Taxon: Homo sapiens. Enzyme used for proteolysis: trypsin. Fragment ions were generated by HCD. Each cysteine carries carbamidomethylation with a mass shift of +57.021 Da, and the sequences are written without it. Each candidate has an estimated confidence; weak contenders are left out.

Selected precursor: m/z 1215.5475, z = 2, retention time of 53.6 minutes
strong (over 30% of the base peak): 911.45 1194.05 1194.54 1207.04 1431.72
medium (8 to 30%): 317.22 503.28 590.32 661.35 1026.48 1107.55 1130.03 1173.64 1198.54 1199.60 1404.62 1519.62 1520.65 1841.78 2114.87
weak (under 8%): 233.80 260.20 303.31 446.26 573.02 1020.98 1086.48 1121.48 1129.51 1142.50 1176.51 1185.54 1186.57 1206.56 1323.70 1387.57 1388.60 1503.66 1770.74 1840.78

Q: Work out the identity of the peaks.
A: 260.20 (y(2)) | 317.22 (y(3)) | 446.26 (y(4)) | 503.28 (y(5)) | 590.32 (y(6)) | 661.35 (y(7)) | 911.45 (y(9)) | 1026.48 (y(10)) | 1129.51 (y(22)++) | 1176.51 (b(11)) | 1404.62 (b(13)) | 1840.78 (b(17)) | 1142.50 (b(22)++) | 1206.56 (prec-H2O++) | 1207.04 (prec-NH3++)

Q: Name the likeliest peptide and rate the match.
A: [Carbamyl]-ESGNGTLSRACLDDSYASGEGLK - confident